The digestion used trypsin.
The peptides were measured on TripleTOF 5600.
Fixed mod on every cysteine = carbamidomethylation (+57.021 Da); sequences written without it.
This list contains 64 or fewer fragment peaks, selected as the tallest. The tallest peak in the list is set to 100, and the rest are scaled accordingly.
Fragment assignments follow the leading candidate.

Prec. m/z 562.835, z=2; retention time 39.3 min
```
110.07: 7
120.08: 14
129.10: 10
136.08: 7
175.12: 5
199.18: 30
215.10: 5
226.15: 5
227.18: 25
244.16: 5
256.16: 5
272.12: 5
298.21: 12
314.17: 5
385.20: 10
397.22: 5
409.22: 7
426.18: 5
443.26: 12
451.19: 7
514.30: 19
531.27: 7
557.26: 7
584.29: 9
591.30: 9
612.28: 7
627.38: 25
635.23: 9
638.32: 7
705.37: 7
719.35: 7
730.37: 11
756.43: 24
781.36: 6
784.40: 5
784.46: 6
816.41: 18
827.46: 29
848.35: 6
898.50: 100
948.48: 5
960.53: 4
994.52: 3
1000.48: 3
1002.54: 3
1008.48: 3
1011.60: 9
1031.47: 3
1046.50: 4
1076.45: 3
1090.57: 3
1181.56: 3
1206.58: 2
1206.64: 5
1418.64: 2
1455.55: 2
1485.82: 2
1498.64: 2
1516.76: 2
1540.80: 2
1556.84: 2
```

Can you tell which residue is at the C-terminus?
Lysine (K).

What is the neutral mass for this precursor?
Neutral mass = 2 × (m/z − 1.00728) = 1123.655 Da.

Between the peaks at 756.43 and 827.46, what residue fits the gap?
The gap comes to 71.03. The residue that fits is alanine (A), residue mass 71.04.

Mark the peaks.
mz,ion
244.16,y2
443.26,y4
514.30,y5
627.38,y6
756.43,y7
827.46,y8
898.50,y9
1011.60,y10
227.18,b2
298.21,b3
199.18,a2
256.16,int(LAA)
272.12,int(AAE)
314.17,int(AEL)
385.20,int(LAAE)

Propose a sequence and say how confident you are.
LLAAELAQAPK, almost certain, 99%

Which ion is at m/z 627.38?
The peak at m/z 627.38 is y6: the last 6 residues (LAQAPK), charge 1+.